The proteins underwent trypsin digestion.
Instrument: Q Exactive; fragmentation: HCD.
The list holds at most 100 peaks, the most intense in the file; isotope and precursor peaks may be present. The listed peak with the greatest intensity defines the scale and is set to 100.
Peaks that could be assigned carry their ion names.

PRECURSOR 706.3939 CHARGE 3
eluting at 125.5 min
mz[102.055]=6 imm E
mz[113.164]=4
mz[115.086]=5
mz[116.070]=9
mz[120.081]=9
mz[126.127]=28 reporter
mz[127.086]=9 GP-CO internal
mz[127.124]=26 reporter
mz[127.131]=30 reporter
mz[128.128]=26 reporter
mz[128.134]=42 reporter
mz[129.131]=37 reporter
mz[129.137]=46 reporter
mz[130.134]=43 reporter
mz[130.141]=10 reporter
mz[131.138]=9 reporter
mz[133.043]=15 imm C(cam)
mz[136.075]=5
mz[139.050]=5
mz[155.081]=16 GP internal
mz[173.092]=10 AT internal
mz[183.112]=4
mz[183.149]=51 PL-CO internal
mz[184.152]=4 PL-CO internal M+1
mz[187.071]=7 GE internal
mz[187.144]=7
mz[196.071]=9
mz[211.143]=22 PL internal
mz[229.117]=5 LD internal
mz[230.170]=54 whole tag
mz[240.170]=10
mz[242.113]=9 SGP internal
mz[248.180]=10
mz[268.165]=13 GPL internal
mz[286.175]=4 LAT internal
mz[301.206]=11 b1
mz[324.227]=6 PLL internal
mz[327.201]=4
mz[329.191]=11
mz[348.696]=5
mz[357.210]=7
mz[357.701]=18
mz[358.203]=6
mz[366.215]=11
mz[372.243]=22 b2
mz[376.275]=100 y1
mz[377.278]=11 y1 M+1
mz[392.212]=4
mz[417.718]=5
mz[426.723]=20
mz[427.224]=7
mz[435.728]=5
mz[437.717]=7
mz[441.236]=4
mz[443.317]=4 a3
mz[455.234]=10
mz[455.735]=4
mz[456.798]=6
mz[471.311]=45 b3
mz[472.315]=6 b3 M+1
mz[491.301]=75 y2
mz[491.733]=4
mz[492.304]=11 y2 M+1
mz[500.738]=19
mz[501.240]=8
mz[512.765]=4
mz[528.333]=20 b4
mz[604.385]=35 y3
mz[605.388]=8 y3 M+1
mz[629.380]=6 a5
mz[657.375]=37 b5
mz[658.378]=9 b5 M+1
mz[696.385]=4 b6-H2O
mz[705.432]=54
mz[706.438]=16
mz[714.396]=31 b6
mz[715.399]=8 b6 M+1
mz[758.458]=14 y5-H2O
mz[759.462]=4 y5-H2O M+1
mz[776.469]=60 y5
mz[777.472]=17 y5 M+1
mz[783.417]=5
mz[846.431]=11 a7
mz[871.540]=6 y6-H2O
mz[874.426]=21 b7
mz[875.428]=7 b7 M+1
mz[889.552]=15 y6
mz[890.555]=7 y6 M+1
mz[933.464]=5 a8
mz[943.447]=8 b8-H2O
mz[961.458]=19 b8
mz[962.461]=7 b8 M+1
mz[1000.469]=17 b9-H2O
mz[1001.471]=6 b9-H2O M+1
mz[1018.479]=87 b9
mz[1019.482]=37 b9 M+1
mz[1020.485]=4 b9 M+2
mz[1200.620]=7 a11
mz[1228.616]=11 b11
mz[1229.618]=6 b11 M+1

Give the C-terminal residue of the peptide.
K, lysine.

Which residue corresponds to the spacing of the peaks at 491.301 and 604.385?
The gap is 113.084, which matches leucine or isoleucine (L/I), residue mass 113.084.

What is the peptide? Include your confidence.
[TMT6plex]-AAVGEGC[Carbamidomethyl]SGPLLATLDK[TMT6plex]
Match confidence: 99%

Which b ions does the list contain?
b1, b2, b3, b4, b5, b6, b7, b8, b9 and b11.

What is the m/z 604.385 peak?
The annotation at m/z 604.385 is y3, which stands for the last 3 residues (LDK), charge 1+.

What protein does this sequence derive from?
L-fucose kinase (Fcsk, Q7TMC8), residues 576 to 592; it is shared, with other genes numbering 1.

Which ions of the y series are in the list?
y1, y2, y3, y5 and y6.